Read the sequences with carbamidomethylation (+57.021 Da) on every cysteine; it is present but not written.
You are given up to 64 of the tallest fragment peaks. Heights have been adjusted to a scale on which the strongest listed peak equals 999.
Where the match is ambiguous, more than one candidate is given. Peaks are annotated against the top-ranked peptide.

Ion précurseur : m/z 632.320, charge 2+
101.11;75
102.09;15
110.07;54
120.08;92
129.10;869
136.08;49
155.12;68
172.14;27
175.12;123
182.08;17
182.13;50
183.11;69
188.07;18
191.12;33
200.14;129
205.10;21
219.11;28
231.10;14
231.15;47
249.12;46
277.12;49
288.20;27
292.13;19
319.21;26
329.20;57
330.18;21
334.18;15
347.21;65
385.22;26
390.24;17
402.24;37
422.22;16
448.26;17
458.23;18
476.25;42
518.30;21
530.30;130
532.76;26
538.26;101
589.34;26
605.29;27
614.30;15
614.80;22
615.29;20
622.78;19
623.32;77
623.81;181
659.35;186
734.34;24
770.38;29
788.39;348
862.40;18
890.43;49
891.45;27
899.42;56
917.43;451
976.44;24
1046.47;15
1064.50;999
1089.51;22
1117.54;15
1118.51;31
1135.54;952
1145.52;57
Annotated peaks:
y1	175.12
y2	288.20
y3	402.24
y4	530.30
y5	659.35
y5++	330.18
y6	788.39
y7	917.43
y8	1064.50
y8++	532.76
y9	1135.54
b2	200.14
b3	347.21
b4	476.25
b5	605.29
b6	734.34
b7	862.40
b8	976.44
b9	1089.51
y3-NH3	385.22
y6-H2O	770.38
y7-H2O	899.42
y9-H2O	1117.54
y9-NH3	1118.51
b2-H2O	182.13
b2-NH3	183.11
b3-H2O	329.20
b4-H2O	458.23
a1	101.11
a2	172.14
a3	319.21
a4	448.26
precursor-H2O++	623.32
precursor-NH3++	623.81
int. AF-CO	191.12
int. AF	219.11
int. FE-CO	249.12
int. FE	277.12
imm(F)	120.08
Candidates:
1. KAFEEEQNLR, 99%
Modifications: none | Species: Homo sapiens | Measured neutral mass: 1262.625 Da | Order not shown by the fragments: none

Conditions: Source species: Homo sapiens. The technique used to fragment the peptides was HCD.